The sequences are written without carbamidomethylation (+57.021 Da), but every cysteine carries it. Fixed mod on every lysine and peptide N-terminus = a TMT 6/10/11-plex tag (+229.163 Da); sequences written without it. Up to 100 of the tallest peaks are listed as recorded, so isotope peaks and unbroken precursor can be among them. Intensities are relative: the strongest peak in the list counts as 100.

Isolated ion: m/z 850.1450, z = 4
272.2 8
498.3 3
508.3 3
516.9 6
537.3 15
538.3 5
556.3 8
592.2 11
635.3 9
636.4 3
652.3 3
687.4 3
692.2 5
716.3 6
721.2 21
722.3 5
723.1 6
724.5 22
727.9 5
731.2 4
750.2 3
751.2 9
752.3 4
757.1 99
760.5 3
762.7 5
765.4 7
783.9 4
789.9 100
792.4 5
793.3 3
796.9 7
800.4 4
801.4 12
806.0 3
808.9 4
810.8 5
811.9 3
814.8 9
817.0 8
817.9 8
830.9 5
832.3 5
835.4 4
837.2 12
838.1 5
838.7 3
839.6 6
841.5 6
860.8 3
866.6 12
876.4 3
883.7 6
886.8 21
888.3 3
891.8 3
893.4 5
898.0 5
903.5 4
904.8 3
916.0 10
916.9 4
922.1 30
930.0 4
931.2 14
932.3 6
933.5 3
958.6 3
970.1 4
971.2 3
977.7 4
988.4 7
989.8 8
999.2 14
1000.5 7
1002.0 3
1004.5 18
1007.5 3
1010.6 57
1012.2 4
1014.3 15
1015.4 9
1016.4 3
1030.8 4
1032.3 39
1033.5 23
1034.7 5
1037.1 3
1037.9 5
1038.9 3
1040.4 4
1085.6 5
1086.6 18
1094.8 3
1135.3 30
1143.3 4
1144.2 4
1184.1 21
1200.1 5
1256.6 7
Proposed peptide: SCDEPLTPPPHS[Phospho]PTSMLQLIHDPVS[Phospho]PR
Certainty: probable
Also possible: nothing close
Modifications: phosphorylation on S12 and phosphorylation on S25
Formula: C138[13C]4H228N37[15N]O50P2S2
Monoisotopic mass: 3396.5488 Da
Precursor error: +0.6 ppm
Bond coverage: 11 of 26
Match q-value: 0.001
Annotated peaks: 272.2 = y2+; 537.3 = y5-H3PO4+; 592.2 = b3+; 635.3 = y5+; 636.4 = y5+ iso1; 652.3 = y6-H3PO4+; 721.2 = b4+; 722.3 = b4+ iso1; 750.2 = y6+; 757.1 = y19+++; 765.4 = b12-H3PO4++; 814.8 = b12++; 837.2 = y14++ or y15-H3PO4++; 931.2 = b6+; 932.3 = b6+ iso1; 1000.5 = y8+; 1014.3 = b7-H2O+; 1032.3 = b7+; 1033.5 = b7+ iso1; 1086.6 = y18++; 1135.3 = y19++; 1256.6 = y11-H3PO4+

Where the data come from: Sample organism: Homo sapiens. Nuclear/cytosolic fractionation; LysC/trypsin digestion, TMT labelling and pooling, Fe-NTA phosphopeptide enrichment, high-pH reversed-phase fractionation (6 fractions); nanoLC on Accucore150 C18, Orbitrap Fusion Lumos, SPS-MS3 TMT. The sample: strain: HEK293T; material: cells; extract: phosphopeptide enrichment (Fe-NTA); fraction: 6. Cleavage enzyme: trypsin. Data were collected with CID fragmentation on Orbitrap Fusion Lumos. Low-resolution MS/MS; allow 0.5 m/z on fragment masses.